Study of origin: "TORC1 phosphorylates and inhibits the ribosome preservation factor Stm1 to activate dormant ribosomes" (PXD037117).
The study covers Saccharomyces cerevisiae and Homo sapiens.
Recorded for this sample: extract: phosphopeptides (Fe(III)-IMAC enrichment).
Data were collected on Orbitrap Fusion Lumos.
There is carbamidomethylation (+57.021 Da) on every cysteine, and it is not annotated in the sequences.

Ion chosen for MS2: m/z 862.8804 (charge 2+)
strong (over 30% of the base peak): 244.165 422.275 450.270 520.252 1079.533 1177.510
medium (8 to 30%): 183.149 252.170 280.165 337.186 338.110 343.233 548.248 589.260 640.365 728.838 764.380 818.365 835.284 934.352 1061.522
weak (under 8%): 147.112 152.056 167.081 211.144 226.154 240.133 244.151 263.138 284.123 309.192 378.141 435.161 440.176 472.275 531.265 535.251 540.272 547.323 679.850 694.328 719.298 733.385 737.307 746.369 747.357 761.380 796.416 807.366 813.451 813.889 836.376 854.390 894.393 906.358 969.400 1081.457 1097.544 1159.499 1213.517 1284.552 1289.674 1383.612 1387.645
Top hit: LGS(+79.97)PIPGESS(+79.97)PAEVPK (fairly confident, 95%)
Chemical formula: C69H115N17O30P2
Theoretical neutral mass: 1723.7471 Da
Mass error: -0.5 ppm
Explained intensity: 68%
Order taken from the database: L1-S3, P6-E8, P11-A12
Assigned peaks: y1 at 147.11 | y2 at 244.17 | y3 at 343.23 | y4 at 472.28 | y6 at 640.37 | y7 at 807.37 | y8 at 894.39 | y11 at 1177.51 | y11^2+ at 589.26 | y13 at 1387.65 | y13^2+ at 694.33 | b3 at 338.11 | b4 at 435.16 | b5 at 548.25 | y2-H2O at 226.15 | y8-H3PO4 at 796.42 | y11-H3PO4 at 1079.53 | y11-H2O at 1159.50 | y11-H3PO4^2+ at 540.27 | y13-H3PO4 at 1289.67 | y14-H3PO4^2+ at 728.84 | b3-H3PO4 at 240.13 | b4-H3PO4 at 337.19 | b5-H3PO4 at 450.27 | b6-H3PO4 at 547.32 | b8-H3PO4 at 733.39 | b13-H3PO4 at 1284.55 | b14-H3PO4 at 1383.61 | a5 at 520.25 | p-H3PO4^2+ at 813.89 | internal PI-CO at 183.15 | internal PI at 211.14 | internal PGE at 284.12 | internal S(+79.97)PI at 378.14